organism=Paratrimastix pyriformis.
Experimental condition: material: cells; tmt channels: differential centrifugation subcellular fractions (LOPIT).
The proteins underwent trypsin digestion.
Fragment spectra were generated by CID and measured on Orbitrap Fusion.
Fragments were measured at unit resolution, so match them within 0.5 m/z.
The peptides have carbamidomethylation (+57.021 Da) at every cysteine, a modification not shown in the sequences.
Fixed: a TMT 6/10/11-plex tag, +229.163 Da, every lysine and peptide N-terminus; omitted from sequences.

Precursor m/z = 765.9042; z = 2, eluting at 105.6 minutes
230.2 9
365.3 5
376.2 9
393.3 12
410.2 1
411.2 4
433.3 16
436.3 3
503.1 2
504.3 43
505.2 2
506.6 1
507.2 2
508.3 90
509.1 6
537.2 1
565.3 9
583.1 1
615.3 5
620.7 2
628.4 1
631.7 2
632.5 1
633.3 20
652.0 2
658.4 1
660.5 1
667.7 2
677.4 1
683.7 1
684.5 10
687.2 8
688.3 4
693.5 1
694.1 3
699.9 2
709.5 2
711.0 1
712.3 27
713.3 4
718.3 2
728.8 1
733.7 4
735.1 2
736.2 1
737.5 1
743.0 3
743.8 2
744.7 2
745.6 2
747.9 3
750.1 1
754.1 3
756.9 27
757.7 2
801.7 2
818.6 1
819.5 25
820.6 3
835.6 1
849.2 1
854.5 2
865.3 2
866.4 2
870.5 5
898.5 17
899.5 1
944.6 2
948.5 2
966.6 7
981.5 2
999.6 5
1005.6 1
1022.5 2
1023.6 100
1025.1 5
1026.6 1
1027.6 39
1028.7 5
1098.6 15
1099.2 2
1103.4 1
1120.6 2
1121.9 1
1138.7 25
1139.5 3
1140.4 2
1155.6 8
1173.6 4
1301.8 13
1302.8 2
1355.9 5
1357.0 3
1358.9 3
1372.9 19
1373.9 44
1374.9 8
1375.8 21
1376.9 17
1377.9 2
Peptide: YDGFWEAGK [high]
Mods: only the fixed ones
Precursor mass error: +1.2 ppm
Matched intensity: 67%
Species: Paratrimastix pyriformis
Precursor neutral mass: 1529.794 Da
Marked peaks:
1023.6 → y7
508.3 → b2
504.3 → y3
1027.6 → b6
756.9 → p-H2O^2+
712.3 → b4
819.5 → y5
1138.7 → y8
633.3 → y4
898.5 → b5
433.3 → y2
1098.6 → b7
393.3 → b1
684.5 → a4
376.2 → y1
565.3 → b3
1155.6 → b8
966.6 → y6
509.1 → b2 iso1
365.3 → a1
870.5 → a5
1028.7 → b6 iso1
999.6 → a6
713.3 → b4 iso1
820.6 → y5 iso1
1139.5 → y8 iso1
1120.6 → y8-H2O
505.2 → y3 iso1
899.5 → b5 iso1